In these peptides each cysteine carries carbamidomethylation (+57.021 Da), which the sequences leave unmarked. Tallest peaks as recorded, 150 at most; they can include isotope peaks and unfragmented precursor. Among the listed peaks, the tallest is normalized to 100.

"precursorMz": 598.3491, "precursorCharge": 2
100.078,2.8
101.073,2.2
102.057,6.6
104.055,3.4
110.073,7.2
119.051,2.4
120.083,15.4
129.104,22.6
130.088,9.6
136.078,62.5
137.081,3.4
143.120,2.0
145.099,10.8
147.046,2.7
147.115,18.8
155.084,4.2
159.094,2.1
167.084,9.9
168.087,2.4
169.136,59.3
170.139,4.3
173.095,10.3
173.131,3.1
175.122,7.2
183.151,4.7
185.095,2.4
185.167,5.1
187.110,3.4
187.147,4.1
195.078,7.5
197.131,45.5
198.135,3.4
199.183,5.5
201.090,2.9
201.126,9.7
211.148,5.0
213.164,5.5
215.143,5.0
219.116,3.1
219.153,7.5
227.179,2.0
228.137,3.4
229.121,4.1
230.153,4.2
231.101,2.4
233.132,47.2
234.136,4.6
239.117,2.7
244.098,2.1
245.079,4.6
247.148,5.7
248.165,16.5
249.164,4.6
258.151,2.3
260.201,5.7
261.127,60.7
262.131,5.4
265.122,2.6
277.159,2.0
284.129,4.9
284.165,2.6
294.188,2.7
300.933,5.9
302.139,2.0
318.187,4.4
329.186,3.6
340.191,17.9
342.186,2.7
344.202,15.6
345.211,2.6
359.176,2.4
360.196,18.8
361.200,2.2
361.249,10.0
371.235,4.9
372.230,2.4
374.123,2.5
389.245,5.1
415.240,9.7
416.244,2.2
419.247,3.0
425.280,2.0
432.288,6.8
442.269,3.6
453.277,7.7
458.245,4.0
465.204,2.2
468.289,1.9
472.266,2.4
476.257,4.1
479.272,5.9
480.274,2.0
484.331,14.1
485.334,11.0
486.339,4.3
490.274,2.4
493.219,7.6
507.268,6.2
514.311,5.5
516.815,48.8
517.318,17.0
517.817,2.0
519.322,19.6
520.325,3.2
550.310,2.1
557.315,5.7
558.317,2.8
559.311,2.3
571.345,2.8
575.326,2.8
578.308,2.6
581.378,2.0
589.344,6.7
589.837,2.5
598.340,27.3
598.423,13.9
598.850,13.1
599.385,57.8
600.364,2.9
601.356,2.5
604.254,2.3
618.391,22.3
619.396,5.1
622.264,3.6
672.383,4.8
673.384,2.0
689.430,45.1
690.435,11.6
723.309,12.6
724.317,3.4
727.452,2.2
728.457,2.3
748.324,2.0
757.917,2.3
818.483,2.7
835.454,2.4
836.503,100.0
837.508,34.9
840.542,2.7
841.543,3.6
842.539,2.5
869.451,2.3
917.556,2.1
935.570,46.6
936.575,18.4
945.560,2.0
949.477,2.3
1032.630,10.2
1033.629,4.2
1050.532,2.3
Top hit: YPVFAVSALTK
Confidence in the match: 99%
Modifications: none; Elemental formula: C58H90N12O15; Monoisotopic mass: 1194.6649 Da; Mass error: +15.7 ppm; Share of listed intensity explained: 66%; Backbone bonds with an ion: 10 of 10; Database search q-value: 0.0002; Stretches of unproven order: none
Assigned peaks:
* 147.12 = y1
* 248.17 = y2
* 361.25 = y3
* 432.29 = y4
* 519.32 = y5
* 618.39 = y6
* 689.43 = y7
* 836.50 = y8
* 935.57 = y9
* 468.29 = y9 2+
* 1032.63 = y10
* 516.82 = y10 2+
* 261.13 = b2
* 360.20 = b3
* 507.27 = b4
* 578.31 = b5
* 835.45 = b8
* 129.10 = y1-H2O
* 130.09 = y1-NH3
* 230.15 = y2-H2O
* 818.48 = y8-H2O
* 917.56 = y9-H2O
* 342.19 = b3-H2O
* 233.13 = a2
* 479.27 = a4
* 550.31 = a5
* 589.34 = precursor-H2O 2+
* 589.84 = precursor-NH3 2+
* 169.14 = int PV-CO
* 187.11 = int VS
* 187.15 = int LT-CO
* 197.13 = int PV
* 215.14 = int LT
* 219.12 = int FA
* 219.15 = int VF-CO
* 247.15 = int VF
* 258.15 = int AVS
* 318.19 = int VFA
* 329.19 = int AVSA
* 344.20 = int PVF
* 371.24 = int VSAL
* 415.24 = int PVFA
* 514.31 = int PVFAV
* 120.08 = imm. F
* 136.08 = imm. Y
* 137.08 = imm. Y isotope
* 170.14 = int PV-CO isotope
* 198.14 = int PV isotope
* 234.14 = a2 isotope
* 262.13 = b2 isotope
* 361.20 = b3 isotope
* 416.24 = int PVFA isotope
* 480.27 = a4 isotope
* 517.32 = y10 2+ isotope
* 517.82 = y10 2+ 2nd isotope
* 520.33 = y5 isotope
* 619.40 = y6 isotope
* 690.44 = y7 isotope
* 837.51 = y8 isotope
* 936.58 = y9 isotope
* 1033.63 = y10 isotope

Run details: Conditions of this sample: material: bacterial cells; medium: meat simulation medium; time: exponential growth phase. Peptides were produced with trypsin as the protease. Acquired on Q Exactive HF-X with HCD.